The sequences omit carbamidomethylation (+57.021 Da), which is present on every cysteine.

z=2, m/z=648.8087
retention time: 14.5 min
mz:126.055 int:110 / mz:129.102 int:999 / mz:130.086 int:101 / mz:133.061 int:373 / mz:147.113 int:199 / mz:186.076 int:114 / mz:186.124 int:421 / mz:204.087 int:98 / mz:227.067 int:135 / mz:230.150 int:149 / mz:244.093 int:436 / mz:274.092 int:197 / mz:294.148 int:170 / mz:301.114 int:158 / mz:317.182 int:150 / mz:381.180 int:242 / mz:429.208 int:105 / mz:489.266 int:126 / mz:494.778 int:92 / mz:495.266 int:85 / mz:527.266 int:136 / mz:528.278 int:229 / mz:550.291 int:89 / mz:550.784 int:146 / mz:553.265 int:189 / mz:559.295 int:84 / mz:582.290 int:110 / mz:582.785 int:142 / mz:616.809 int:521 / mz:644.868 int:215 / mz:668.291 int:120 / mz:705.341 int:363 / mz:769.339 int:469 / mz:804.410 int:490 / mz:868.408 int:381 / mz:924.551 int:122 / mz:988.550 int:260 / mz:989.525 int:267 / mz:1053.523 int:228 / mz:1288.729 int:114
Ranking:
* DQGKVTDTASM[Oxidation]K | secure, 99%
Explained intensity: 73%
Protein match: Phospholipase B-like 1 (PLBD1, Q6P4A8)
Species: Homo sapiens
Neutral mass: 1295.603 Da
Annotated peaks:
y1+ 147.11
y2+ 294.15
y3+ 381.18
y5+ 553.27
y6+ 668.29
y7+ 769.34
y8+ 868.41
y10+ 1053.52
y10++ 527.27
b2+ 244.09
b3+ 301.11
b4+ 429.21
b5+ 528.28
y1-H2O+ 129.10
y1-NH3+ 130.09
y2-CH4SO+ 230.15
y3-CH4SO+ 317.18
y5-CH4SO+ 489.27
y7-CH4SO+ 705.34
y8-CH4SO+ 804.41
y10-CH4SO+ 989.53
y10-CH4SO++ 495.27
y11-H2O++ 582.29
y11-NH3++ 582.79
b2-NH3+ 227.07
prec-CH4SO++ 616.81

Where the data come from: Sample from Homo sapiens. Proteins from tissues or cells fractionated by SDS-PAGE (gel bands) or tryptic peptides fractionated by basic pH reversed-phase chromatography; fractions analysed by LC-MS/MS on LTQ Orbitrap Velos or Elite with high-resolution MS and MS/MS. Sample details: clinical group: histologically normal; time: fetal; material: gut; extract: basic reversed-phase peptide fractionation; method: basic reversed-phase fractionation, LTQ Orbitrap Elite; fraction: 08. Digestion was done with trypsin. Ions fragmented via HCD.